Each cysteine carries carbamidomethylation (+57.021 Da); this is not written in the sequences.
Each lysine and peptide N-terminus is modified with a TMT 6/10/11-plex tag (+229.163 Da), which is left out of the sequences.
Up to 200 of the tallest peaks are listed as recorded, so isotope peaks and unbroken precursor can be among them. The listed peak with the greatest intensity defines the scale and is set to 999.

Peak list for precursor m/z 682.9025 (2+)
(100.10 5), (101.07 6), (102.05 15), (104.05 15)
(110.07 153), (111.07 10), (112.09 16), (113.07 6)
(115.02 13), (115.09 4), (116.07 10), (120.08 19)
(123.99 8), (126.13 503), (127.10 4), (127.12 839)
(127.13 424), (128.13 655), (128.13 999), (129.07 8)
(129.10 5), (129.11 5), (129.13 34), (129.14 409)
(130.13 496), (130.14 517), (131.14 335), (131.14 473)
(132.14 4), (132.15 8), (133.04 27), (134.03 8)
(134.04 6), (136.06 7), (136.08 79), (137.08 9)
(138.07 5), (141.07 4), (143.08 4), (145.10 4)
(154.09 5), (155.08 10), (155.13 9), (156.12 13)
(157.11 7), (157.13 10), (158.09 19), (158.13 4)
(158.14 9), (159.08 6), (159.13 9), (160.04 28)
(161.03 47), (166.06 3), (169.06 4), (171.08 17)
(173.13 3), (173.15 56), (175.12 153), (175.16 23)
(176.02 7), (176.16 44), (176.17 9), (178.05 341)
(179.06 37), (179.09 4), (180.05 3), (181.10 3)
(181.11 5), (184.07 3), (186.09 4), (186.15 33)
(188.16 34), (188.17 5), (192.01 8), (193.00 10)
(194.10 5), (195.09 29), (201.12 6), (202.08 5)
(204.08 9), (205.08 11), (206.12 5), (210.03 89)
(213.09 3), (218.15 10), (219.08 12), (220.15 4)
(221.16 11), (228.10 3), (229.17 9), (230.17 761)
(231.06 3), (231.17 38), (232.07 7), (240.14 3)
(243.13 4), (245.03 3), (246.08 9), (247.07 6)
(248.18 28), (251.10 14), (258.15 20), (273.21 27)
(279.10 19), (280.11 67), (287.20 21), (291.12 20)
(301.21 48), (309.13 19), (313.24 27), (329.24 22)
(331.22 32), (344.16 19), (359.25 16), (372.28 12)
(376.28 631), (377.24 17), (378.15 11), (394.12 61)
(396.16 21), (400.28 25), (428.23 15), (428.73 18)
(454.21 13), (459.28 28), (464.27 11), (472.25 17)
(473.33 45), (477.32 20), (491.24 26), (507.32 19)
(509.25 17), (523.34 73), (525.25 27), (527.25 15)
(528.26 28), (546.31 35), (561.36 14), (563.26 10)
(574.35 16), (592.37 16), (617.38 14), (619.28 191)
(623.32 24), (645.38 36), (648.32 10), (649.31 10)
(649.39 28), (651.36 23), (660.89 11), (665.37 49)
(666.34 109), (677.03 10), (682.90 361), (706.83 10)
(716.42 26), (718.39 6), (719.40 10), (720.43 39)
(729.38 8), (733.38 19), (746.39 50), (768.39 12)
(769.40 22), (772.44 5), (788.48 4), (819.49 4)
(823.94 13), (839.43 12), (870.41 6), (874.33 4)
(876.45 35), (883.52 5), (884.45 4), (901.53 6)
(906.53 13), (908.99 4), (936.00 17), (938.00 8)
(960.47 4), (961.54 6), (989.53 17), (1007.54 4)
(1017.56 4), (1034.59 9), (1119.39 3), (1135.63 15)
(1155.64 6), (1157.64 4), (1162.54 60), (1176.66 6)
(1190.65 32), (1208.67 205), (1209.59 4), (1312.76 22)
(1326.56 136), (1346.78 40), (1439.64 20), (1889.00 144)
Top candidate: TQSVACIK - 0.99
Mods: only the fixed ones; Molecular formula: C53[13C]8H107N13[15N]2O17S; Monoisotopic mass: 1363.7899 Da; Precursor mass error: +0.4 ppm; Backbone bonds with an ion: 7 of 7; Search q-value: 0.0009; Protein match: Conserved oligomeric Golgi complex subunit 1 (COG1, Q8WTW3); Protein positions: 572-579; Protein's organism: Homo sapiens; Order not shown by the fragments: none
Fragment matches: imm Q at 101.07, reporter at 126.13, reporter at 127.12, reporter at 127.13, reporter at 128.13, reporter at 128.13, reporter at 129.13, reporter at 129.14, reporter at 130.13, reporter at 130.14, reporter at 131.14, reporter at 131.14, reporter M+1 at 132.14, reporter M+1 at 132.15, imm C(cam) at 133.04, imm C(cam) M+1 at 134.04, cleaved tag at 230.17, cleaved tag M+1 at 231.17, b1 at 331.22, y1-17 at 359.25, y1 at 376.28, b2 at 459.28, b3 at 546.31, a4 at 617.38, b4 at 645.38, y3 at 649.39, parent^2 at 682.90, b5 at 716.42, y4 at 720.43, y5 at 819.49, b6 at 876.45, y6 at 906.53, a7 at 961.54, b7 at 989.53, y7-17 at 1017.56, y7 at 1034.59

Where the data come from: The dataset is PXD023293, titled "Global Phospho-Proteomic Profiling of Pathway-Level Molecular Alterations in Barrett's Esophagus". Species sampled: Homo sapiens. Sample details: material: esophageal biopsy; multiplexed: Barrett's esophagus, paired adjacent normal and non-Barrett's control biopsies. Digested with trypsin. The peptides were measured on Q Exactive HF-X. Peaks come from MaxQuant's processed lists, in which most multiply charged fragments are given as 1+.